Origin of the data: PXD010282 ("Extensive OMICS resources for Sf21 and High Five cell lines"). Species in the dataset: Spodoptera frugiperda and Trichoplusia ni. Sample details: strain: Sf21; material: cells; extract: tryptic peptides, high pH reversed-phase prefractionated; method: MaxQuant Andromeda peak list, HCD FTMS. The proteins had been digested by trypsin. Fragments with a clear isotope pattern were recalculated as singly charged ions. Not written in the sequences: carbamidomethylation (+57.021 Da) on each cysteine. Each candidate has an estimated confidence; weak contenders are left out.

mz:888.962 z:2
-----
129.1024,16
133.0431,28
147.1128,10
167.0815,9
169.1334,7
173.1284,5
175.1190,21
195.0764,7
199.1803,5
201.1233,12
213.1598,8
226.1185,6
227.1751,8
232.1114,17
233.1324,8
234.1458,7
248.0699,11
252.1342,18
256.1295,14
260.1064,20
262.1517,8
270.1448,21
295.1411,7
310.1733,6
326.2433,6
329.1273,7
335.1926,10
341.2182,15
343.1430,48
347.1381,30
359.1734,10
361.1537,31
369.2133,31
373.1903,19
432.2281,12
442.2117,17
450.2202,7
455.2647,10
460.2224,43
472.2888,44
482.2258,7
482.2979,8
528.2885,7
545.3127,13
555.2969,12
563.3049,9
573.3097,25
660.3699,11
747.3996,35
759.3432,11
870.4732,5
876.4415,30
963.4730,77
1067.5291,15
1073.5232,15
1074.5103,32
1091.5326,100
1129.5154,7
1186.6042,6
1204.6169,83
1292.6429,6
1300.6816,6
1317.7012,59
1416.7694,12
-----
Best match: LSCVLIQSESSTPLSR - confident
PTMs: only the fixed ones | Monoisotopic mass: 1775.9087 Da | Observed mass: 1775.909 Da | Order taken from the database: L1-S2, S11-T12, P13-L14
Ions assigned: 175.1190 (y1+ +R) | 262.1517 (y2+ +S) | 472.2888 (y4+ +PL) | 660.3699 (y6+ +ST) | 747.3996 (y7+ +S) | 876.4415 (y8+ +E) | 963.4730 (y9+ +S) | 1091.5326 (y10+ +Q) | 1204.6169 (y11+ +I) | 1317.7012 (y12+ +L) | 1416.7694 (y13+ +V) | 201.1233 (b2+ +LS) | 361.1537 (b3+ +C) | 460.2224 (b4+ +V) | 573.3097 (b5+ +L) | 455.2647 (y4-NH3+) | 1073.5232 (y10-H2O+) | 1074.5103 (y10-NH3+) | 1186.6042 (y11-H2O+) | 1300.6816 (y12-NH3+) | 343.1430 (b3-H2O+) | 442.2117 (b4-H2O+) | 555.2969 (b5-H2O+) | 173.1284 (a2+) | 432.2281 (a4+) | 545.3127 (a5+) | 199.1803 (internal LI-CO) | 213.1598 (internal VL) | 227.1751 (internal LI) | 232.1114 (internal CV-CO) | 248.0699 (internal SC) | 260.1064 (internal CV) | 326.2433 (internal VLI) | 329.1273 (internal SCV-H2O) | 347.1381 (internal SCV) | 373.1903 (internal CVL) | 133.0431 (immonium C(cam))